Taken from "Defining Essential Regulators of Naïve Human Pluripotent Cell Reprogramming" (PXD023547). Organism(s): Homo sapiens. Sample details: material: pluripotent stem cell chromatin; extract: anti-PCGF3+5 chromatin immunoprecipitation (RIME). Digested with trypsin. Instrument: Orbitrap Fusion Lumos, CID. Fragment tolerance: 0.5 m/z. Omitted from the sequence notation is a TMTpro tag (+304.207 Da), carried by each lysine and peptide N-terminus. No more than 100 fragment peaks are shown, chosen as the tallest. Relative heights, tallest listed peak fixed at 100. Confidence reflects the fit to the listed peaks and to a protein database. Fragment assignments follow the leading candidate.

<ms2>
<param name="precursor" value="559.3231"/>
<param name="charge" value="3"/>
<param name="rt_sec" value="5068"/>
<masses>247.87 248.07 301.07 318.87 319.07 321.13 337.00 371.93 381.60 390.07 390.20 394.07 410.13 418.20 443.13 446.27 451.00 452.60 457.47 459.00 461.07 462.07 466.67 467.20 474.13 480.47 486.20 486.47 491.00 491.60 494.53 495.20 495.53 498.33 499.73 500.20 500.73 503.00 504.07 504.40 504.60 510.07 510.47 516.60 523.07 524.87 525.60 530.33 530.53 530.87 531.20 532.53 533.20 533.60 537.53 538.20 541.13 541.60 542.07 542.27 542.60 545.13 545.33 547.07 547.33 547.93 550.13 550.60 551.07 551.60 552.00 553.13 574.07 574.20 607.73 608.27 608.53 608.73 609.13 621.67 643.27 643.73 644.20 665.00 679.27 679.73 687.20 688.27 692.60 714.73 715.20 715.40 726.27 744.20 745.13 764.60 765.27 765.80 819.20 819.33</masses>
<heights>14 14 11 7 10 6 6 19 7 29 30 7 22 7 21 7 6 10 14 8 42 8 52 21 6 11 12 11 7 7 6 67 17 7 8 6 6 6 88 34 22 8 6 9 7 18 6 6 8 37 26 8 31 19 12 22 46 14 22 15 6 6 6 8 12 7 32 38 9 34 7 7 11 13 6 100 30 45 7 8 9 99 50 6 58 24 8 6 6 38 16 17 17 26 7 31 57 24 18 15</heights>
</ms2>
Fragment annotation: [(248.07, "y2+"), (319.07, "y3+"), (390.20, "y4+"), (461.07, "y5+"), (574.20, "y6+"), (687.20, "y7+"), (533.20, "b2+"), (819.20, "b6+"), (466.67, "b7++"), (495.20, "b8++"), (608.27, "b10++"), (643.73, "b11++"), (679.27, "b12++"), (714.73, "b13++"), (765.27, "b14++"), (301.07, "y3-H2O+"), (443.13, "y5-H2O+"), (744.20, "y8+ or b5-H2O+"), (462.07, "y5+ 13C")]
Best candidate: DLSAAGIGLLAAATQ (0.90)
Molecular formula: C67[13C]7H127N17[15N]2O24
Mass error: -0.1 ppm
Cleavages seen: 10 of 14
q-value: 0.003
Protein: Matrin-3 (MATR3, P43243)
Species: Homo sapiens
Specificity: one end was not made by the enzyme
Order taken from the database: D1-L2, S3-G6